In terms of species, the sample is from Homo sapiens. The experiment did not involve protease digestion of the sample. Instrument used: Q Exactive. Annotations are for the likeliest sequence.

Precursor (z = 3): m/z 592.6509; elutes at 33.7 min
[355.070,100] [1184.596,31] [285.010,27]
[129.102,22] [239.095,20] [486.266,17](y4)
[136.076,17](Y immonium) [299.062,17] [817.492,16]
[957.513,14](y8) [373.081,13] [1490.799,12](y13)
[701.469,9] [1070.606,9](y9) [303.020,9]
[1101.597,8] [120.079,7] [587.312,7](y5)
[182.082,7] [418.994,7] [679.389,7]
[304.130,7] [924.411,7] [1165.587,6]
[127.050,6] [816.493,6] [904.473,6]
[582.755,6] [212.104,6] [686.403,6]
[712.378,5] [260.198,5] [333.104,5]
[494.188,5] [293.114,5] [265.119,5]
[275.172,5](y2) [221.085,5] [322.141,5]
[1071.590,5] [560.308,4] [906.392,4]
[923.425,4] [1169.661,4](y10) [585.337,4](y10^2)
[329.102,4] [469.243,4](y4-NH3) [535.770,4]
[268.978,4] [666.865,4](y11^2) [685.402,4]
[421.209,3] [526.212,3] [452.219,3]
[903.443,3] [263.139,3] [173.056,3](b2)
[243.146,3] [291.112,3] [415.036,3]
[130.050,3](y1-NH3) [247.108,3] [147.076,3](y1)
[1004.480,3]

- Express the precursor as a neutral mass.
  First m/z − 1.00728, then × 3: 1774.931 Da.

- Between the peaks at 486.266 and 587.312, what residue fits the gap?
  The peaks are 101.046 apart, matching threonine (T) with residue mass 101.048.

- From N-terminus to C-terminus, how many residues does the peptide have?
  Residues: 16.

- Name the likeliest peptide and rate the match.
  GDLGTYVINKQTPNKQ - 0.99

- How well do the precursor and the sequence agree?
  The expected m/z is 592.6477, making the error +5.3 ppm.

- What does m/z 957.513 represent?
  The peak at m/z 957.513 is the ion y8, which here means the last 8 residues (NKQTPNKQ), charge 1+.

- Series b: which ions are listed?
  b2.